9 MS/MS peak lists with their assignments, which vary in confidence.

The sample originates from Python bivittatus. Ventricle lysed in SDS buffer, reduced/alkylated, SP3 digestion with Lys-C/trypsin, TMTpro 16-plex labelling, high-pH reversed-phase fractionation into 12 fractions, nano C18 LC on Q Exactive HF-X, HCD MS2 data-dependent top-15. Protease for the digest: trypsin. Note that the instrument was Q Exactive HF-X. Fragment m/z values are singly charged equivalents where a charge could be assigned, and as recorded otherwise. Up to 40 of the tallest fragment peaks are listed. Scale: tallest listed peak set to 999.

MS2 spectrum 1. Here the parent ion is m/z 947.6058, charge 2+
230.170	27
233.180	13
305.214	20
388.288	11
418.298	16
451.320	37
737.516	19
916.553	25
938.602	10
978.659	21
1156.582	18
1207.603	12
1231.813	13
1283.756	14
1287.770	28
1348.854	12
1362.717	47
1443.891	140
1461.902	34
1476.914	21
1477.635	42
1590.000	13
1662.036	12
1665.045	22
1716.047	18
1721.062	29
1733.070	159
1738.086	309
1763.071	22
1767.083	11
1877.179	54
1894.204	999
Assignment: [TMTpro]-IQK[TMTpro]ISQHK[TMTpro], probability 90%
Molecular formula: C67[13C]21H151N17[15N]6O21
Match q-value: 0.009
Order not fixed by the main ion series: I4-H7
Fragment annotation: 451.32 is y1, 916.55 is y5, 1348.85 is y6, 1476.91 is y7, 418.30 is b1, 978.66 is b3, 1443.89 is b7, 938.60 is precursor-H2O^2, 1894.20 is precursor, 305.21 is intact tag

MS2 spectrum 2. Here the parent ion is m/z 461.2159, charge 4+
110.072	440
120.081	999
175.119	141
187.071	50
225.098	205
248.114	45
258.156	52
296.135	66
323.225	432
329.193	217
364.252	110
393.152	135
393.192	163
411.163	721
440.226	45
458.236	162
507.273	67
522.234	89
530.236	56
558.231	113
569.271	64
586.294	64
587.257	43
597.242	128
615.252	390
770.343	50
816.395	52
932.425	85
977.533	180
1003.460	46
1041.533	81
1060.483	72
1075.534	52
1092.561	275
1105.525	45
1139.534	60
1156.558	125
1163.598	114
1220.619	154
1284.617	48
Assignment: [TMTpro]-HSADFGADSQEAM[Oxidation]R, probability 90%
Molecular formula: C69[13C]7H117N21[15N]2O28S
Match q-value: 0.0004
Order not fixed by the main ion series: H1-D8, S9-Q10, A12-M13
Fragment annotation: 175.12 is y1, 393.19 is y3, 522.23 is y4, 1105.53 is b8, 258.16 is y2-CH4SO, 329.19 is y3-CH4SO, 458.24 is y4-CH4SO, 586.29 is y5-CH4SO, 110.07 is imm H, 120.08 is imm F

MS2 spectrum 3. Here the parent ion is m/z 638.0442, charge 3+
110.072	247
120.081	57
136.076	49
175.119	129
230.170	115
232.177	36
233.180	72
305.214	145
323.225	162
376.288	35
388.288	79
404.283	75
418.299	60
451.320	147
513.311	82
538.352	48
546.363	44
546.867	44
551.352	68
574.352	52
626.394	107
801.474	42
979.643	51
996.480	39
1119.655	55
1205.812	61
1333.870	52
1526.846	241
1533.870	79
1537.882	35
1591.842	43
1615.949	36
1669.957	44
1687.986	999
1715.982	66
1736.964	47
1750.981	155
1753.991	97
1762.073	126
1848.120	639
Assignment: [TMTpro]-IK[TMTpro]ELLQQM[Oxidation]ER, probability 90%
Molecular formula: C71[13C]14H148N18[15N]4O24S
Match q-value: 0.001
Order not fixed by the main ion series: K2-E3, Q7-E9
Fragment annotation: 175.12 is y1, 418.30 is b1, 979.64 is b3, 546.87 is b4^2, 1205.81 is b5, 1333.87 is b6, 538.35 is b4-NH3^2, 305.21 is intact tag

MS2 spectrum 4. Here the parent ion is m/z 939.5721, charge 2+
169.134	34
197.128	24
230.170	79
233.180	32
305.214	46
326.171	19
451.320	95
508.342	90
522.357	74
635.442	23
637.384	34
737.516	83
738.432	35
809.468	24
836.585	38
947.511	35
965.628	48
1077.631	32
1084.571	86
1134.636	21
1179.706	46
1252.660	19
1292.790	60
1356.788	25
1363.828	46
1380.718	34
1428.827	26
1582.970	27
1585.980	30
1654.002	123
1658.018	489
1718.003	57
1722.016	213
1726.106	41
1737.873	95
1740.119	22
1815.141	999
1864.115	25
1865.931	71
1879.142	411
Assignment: [TMTpro]-K[TMTpro]VEM[Oxidation]MIAK[TMTpro], probability 45%; [TMTpro]-K[TMTpro]VEMM[Oxidation]IAK[TMTpro], probability 45%
The doubt is over which residue is modified.
Fragment annotation under the best match: 451.32 is y1, 522.36 is y2, 635.44 is y3, 737.52 is b1, 836.59 is b2, 965.63 is b3, 1356.79 is b6, 1077.63 is y7-CH4SO, 1179.71 is b5-CH4SO, 1292.79 is b6-CH4SO, 1363.83 is b7-CH4SO, 305.21 is intact tag

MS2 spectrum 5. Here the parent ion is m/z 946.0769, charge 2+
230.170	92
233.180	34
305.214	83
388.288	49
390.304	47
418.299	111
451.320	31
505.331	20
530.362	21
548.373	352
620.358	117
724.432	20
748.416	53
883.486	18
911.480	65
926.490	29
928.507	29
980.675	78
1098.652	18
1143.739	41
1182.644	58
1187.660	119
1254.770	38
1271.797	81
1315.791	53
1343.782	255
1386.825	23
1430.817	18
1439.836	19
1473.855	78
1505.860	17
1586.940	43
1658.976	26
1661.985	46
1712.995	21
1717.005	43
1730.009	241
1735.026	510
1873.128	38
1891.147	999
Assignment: [TMTpro]-ISDQYK[TMTpro]PK[TMTpro], probability 99%
Molecular formula: C68[13C]21H146N14[15N]6O23
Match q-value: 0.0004
Order not fixed by the main ion series: none
Fragment annotation: 451.32 is y1, 548.37 is y2, 980.68 is y3, 1143.74 is y4, 1271.80 is y5, 1386.83 is y6, 1473.86 is y7, 418.30 is b1, 505.33 is b2, 620.36 is b3, 748.42 is b4, 911.48 is b5, 1343.78 is b6, 530.36 is y2-H2O, 1254.77 is y5-NH3, 390.30 is a1, 883.49 is a5, 1315.79 is a6, 1891.15 is precursor, 724.43 is internal QYK[TMTpro], 305.21 is intact tag

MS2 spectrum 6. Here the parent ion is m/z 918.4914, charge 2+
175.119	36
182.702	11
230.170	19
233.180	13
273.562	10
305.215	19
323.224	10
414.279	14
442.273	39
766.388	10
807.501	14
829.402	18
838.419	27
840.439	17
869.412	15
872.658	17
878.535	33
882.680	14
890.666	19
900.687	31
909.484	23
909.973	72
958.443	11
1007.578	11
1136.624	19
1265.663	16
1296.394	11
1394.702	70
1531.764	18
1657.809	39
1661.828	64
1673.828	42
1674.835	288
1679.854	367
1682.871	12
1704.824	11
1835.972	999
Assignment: [TMTpro]-HEEEEAK[TMTpro]AER, probability 99%
Molecular formula: C65[13C]14H128N18[15N]4O27
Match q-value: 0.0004
Order not fixed by the main ion series: K7-E9
Fragment annotation: 175.12 is y1, 807.50 is y4, 878.54 is y5, 1007.58 is y6, 1136.62 is y7, 1265.66 is y8, 1394.70 is y9, 442.27 is b1, 829.40 is b4, 958.44 is b5, 414.28 is a1, 909.48 is precursor-H2O^2, 909.97 is precursor-NH3^2, 1835.97 is precursor, 305.22 is intact tag

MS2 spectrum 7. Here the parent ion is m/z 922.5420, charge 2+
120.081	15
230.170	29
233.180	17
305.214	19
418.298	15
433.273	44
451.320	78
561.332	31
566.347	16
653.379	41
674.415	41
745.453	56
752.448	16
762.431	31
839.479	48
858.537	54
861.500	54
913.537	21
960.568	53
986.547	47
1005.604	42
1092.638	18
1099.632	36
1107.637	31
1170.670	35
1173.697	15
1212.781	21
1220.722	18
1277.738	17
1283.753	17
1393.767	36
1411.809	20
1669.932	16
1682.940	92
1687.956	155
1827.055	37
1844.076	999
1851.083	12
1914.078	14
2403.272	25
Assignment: [TMTpro]-QQLALFSVSDK[TMTpro], probability 99%
Molecular formula: C71[13C]14H140N16[15N]4O24
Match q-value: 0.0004
Order not fixed by the main ion series: none
Fragment annotation: 451.32 is y1, 566.35 is y2, 653.38 is y3, 752.45 is y4, 839.48 is y5, 986.55 is y6, 1099.63 is y7, 1170.67 is y8, 1283.75 is y9, 1411.81 is y10, 433.27 is b1, 561.33 is b2, 674.42 is b3, 745.45 is b4, 858.54 is b5, 1005.60 is b6, 1092.64 is b7, 1393.77 is b10, 1173.70 is b8-H2O, 913.54 is precursor-H2O^2, 1844.08 is precursor, 120.08 is imm F, 305.21 is intact tag

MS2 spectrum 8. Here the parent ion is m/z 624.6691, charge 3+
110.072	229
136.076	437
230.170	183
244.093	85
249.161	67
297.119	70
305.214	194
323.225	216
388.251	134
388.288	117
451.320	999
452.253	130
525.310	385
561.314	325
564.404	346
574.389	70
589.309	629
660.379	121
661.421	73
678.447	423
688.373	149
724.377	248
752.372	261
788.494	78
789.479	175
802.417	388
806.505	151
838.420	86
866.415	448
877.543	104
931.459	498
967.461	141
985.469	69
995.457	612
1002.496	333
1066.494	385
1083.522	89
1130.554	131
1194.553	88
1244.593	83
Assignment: [TMTpro]-M[Oxidation]HYNEAQNIK[TMTpro], probability 99%
Molecular formula: C69[13C]14H132N18[15N]4O24S
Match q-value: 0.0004
Order not fixed by the main ion series: none
Fragment annotation: 451.32 is y1, 564.40 is y2, 678.45 is y3, 806.51 is y4, 877.54 is y5, 452.25 is b1, 589.31 is b2, 752.37 is b3, 866.42 is b4, 995.46 is b5, 1066.49 is b6, 1194.55 is b7, 661.42 is y3-NH3, 788.49 is y4-H2O, 789.48 is y4-NH3, 525.31 is b2-CH4SO, 688.37 is b3-CH4SO, 802.42 is b4-CH4SO, 931.46 is b5-CH4SO, 1002.50 is b6-CH4SO, 1130.55 is b7-CH4SO, 1244.59 is b8-CH4SO, 561.31 is a2, 724.38 is a3, 838.42 is a4, 967.46 is a5, 244.09 is internal NE, 110.07 is imm H, 136.08 is imm Y, 305.21 is intact tag

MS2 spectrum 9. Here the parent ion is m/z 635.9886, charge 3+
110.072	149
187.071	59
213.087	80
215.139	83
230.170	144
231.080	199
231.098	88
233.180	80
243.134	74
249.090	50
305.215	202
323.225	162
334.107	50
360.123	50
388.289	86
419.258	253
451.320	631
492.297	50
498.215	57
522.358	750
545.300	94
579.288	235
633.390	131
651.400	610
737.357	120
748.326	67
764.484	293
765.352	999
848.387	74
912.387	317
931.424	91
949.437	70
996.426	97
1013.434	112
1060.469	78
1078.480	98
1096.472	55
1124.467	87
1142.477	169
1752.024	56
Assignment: [TMTpro]-NC[Carbamidomethyl]GEM[Oxidation]TEIEAK[TMTpro], probability 99%
Molecular formula: C66[13C]14H134N16[15N]4O28S2
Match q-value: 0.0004
Order not fixed by the main ion series: G3-E4
Fragment annotation: 451.32 is y1, 522.36 is y2, 651.40 is y3, 764.48 is y4, 419.26 is b1, 579.29 is b2, 765.35 is b4, 912.39 is b5, 1013.43 is b6, 1142.48 is b7, 633.39 is y3-H2O, 748.33 is b4-NH3, 848.39 is b5-CH4SO, 949.44 is b6-CH4SO, 1078.48 is b7-CH4SO, 1124.47 is b7-H2O, 737.36 is a4, 187.07 is internal GE, 213.09 is internal TE-H2O, 215.14 is internal EI-CO, 231.08 is internal M[Oxidation]T-H2O, 231.10 is internal TE, 243.13 is internal EI, 249.09 is internal M[Oxidation]T, 334.11 is internal GEM[Oxidation], 305.22 is intact tag